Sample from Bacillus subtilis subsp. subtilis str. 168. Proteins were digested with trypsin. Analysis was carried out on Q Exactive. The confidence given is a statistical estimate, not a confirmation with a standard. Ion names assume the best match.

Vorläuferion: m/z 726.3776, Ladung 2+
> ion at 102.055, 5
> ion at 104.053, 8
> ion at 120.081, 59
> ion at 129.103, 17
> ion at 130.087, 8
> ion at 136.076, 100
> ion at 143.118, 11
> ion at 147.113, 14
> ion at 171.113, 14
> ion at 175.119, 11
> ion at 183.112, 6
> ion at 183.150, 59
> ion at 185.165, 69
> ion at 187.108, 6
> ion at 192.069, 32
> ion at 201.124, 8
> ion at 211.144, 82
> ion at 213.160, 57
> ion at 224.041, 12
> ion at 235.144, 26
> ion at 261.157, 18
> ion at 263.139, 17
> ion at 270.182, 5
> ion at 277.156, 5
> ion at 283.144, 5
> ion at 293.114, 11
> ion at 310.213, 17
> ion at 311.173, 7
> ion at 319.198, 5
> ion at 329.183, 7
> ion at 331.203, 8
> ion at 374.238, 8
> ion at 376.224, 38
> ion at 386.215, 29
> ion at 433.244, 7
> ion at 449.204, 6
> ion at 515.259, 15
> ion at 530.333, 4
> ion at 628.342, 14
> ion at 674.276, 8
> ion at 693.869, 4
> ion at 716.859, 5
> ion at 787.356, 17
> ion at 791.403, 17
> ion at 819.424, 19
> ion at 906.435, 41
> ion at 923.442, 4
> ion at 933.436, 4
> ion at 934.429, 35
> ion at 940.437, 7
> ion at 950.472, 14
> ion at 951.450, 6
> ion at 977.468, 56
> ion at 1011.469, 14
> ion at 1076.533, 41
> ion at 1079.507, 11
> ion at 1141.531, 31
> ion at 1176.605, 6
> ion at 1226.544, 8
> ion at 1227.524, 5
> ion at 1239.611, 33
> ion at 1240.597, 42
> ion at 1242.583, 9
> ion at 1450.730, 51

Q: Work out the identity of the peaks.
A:
175.12 y1 +R
386.22 y3 +PN
515.26 y4 +E
628.34 y5 +I
791.40 y6 +Y
906.44 y7 +D
977.47 y8 +A
1076.53 y9 +V
1239.61 y10 +Y
213.16 b2 +VI
376.22 b3 +Y
185.17 a2
449.20 internal YVAD
102.06 immonium E
136.08 immonium Y

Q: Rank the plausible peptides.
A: VIYVADYIEPNR
Match confidence: 99%

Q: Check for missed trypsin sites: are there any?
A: None were missed.

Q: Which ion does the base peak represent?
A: The signal at m/z 136.076 is annotated immonium Y: the immonium ion of tyrosine.